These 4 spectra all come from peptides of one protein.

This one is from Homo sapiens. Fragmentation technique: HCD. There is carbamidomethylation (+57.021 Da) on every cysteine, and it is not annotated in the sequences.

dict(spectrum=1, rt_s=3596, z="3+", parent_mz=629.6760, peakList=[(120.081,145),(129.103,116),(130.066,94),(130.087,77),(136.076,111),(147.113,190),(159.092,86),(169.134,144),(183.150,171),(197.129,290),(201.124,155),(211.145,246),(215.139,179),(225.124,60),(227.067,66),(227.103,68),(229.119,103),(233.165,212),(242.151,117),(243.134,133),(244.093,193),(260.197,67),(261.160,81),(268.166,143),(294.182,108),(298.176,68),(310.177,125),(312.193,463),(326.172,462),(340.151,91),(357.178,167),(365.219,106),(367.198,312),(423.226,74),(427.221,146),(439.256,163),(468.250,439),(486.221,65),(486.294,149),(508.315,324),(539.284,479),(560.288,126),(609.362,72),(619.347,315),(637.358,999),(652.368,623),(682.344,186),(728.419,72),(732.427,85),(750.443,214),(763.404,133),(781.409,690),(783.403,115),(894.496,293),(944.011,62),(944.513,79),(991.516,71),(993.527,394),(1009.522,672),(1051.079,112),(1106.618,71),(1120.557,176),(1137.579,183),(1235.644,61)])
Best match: PLTPVEIQDLELATGYK (prob. 99%)
Explained peaks:
b6	637.358
y7	781.409
y9	1009.522
y6	652.368
y5	539.284
b3	312.193
internal PVE	326.172
y4	468.250
b9	993.527
b5	508.315
b6-H2O	619.347
y3	367.198
y8	894.496
internal PV	197.129
b2	211.145
b7	750.443
internal QD	244.093
y1	147.113
internal PVEIQD	682.344
y10	1137.579
internal LT	215.139
y10-NH3	1120.557
a2	183.150
internal IQD	357.178
internal PVEI	439.256
internal VE-CO	201.124
internal TPVE	427.221
internal PV-CO	169.134
y7-H2O	763.404
internal EI	243.134
y10-H2O²⁺	560.288
y2	310.177
internal IQ	242.151
y1-H2O	129.103
imm(Y)	136.076
b3-H2O	294.182
internal VE	229.119
b7-H2O	732.427
precursor²⁺ M+1	944.513
y1-NH3	130.087
a6	609.362
y9-H2O	991.516
b10	1106.618
internal TPV	298.176
internal EIQD	486.221
precursor²⁺	944.011
internal EI-H2O	225.124

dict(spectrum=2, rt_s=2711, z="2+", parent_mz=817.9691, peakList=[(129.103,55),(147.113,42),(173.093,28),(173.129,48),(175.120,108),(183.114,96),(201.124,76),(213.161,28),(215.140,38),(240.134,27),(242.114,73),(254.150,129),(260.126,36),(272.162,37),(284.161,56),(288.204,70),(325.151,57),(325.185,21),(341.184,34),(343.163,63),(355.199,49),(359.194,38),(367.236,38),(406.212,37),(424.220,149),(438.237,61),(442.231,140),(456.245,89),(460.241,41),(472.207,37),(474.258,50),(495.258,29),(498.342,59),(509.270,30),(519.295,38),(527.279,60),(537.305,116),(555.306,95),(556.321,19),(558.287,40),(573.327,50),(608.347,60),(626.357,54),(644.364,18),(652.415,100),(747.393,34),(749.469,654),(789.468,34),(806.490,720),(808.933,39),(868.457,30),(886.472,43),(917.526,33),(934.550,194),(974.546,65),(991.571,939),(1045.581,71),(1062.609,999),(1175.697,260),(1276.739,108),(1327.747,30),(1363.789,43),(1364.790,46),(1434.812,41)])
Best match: VTASTIAGQGPPGPILR (prob. 99%)
Explained peaks:
y11	1062.609
y10	991.571
y8	806.490
y7	749.469
y12	1175.697
y9	934.550
b5-H2O	442.231
b3-H2O	254.150
y1	175.120
y13	1276.739
y6	652.415
b2-H2O	183.114
b2	201.124
internal TAS-H2O	242.114
y11-NH3	1045.581
y2	288.204
y10-NH3	974.546
y4	498.342
b7-H2O	626.357
b6	573.327
a2	173.129
b10	886.472
b5	460.241
y15	1434.812
b4	359.194
internal TI	215.140
b3	272.162
internal TAS	260.126
b4-H2O	341.184
y8-NH3	789.468
y9-NH3	917.526
b10-H2O	868.457
internal TA	173.093
b7	644.364

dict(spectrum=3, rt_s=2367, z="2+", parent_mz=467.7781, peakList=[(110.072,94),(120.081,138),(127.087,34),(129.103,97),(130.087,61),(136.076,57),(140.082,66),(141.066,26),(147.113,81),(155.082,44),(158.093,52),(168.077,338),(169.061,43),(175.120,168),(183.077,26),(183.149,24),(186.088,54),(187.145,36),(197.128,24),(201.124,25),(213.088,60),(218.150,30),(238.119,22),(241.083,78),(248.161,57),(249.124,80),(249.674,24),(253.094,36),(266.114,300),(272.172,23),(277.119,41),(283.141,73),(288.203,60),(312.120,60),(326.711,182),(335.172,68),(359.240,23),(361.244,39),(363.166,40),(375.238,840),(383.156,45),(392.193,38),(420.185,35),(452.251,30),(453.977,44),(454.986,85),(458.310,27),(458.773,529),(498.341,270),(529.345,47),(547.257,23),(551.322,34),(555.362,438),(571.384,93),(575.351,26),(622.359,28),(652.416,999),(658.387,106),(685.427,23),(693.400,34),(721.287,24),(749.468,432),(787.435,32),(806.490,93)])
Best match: QGPPGPILR (prob. 99%)
Explained peaks:
y6	652.416
y7²⁺	375.238
precursor-H2O²⁺	458.773
y5	555.362
y7	749.468
b2-H2O	168.077
b3-NH3	266.114
y4	498.341
y6²⁺	326.711
y1	175.120
y8	806.490
b3	283.141
y2	288.203
b2	186.088
a2	158.093
internal GP	155.082
b2-NH3	169.061
b4-NH3	363.166
b5-NH3	420.185
internal GP-CO	127.087
y4²⁺	249.674

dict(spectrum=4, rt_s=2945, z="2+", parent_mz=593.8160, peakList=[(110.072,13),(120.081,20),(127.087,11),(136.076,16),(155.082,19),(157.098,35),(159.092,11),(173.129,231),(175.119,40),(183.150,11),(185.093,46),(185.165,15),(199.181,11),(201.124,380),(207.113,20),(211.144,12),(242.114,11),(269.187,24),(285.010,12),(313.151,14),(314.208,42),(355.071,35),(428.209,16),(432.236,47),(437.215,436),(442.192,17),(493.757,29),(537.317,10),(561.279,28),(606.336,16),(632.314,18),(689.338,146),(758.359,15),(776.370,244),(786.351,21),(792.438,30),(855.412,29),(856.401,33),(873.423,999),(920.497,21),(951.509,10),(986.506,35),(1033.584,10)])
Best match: SLIPSGAEWAR (prob. 99%)
Explained peaks:
y8	873.423
y8²⁺	437.215
b2	201.124
y7	776.370
a2	173.129
y6	689.338
y3	432.236
internal PS	185.093
b3	314.208
y1	175.119
y9	986.506
internal PS-CO	157.098
y8-NH3	856.401
y9²⁺	493.757
y8-H2O	855.412
y4	561.279
y5	632.314
internal PSGAE	442.192
y8-H2O²⁺	428.209
y7-H2O	758.359
internal PSGA	313.151
internal IP	211.144
imm(W)	159.092
internal IP-CO	183.150
internal PSG	242.114

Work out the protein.
Interleukin-27 receptor subunit alpha (IL27RA, Q6UWB1).

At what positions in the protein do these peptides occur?
PLTPVEIQDLELATGYK (187-203), SLIPSGAEWAR (287-297), VTASTIAGQGPPGPILR (489-505), QGPPGPILR (497-505).

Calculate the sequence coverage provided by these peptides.
Coverage = 45/636 residues = 7%.